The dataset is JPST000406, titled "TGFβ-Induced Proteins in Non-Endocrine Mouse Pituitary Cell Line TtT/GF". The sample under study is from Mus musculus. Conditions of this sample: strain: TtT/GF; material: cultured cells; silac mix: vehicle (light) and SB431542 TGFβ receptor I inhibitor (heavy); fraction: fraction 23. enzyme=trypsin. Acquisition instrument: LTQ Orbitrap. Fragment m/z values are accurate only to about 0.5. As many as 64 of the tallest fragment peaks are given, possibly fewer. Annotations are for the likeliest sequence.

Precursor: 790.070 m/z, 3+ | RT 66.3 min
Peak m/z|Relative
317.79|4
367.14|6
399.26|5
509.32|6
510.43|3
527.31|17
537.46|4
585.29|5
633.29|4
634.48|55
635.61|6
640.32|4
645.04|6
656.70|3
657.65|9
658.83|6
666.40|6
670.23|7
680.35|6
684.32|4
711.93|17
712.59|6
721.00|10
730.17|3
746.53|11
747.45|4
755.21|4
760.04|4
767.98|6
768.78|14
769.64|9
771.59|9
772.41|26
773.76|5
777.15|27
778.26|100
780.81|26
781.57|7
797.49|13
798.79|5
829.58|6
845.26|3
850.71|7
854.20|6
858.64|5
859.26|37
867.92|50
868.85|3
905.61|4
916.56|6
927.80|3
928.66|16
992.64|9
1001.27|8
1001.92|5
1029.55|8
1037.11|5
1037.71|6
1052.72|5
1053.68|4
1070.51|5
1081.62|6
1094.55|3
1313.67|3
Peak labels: 367.14 = y3 +ADR[Label:13C(6)], 537.46 = y5 +GI, 634.48 = y6 +P, 797.49 = y7 +Y, 928.66 = y8 +M, 1029.55 = y9 +T, 666.40 = y13 2+, 772.41 = y15 2+ +VL, 829.58 = y16 2+ +N, 1037.71 = b9, 721.00 = b14 2+, 867.92 = b16 2+ +MY, 916.56 = b17 2+ +P, 1001.27 = b19 2+ +GI, 1037.11 = b20 2+ +A, 1094.55 = b21 2+ +D, 657.65 = y13-H2O 2+, 509.32 = b4-NH3, 711.93 = b14-H2O 2+, 778.26 = b15-NH3 2+, 859.26 = b16-H2O 2+, 992.64 = b19-H2O 2+, 635.61 = y6 isotope
Candidate sequences:
1) K[Label:13C(6)]DLYANNVLSGGTTMYPGIADR[Label:13C(6)]: 99%
Mods: a heavy SILAC label on K1 and a heavy SILAC label on R22 | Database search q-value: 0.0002 | Neutral mass: 2367.188 Da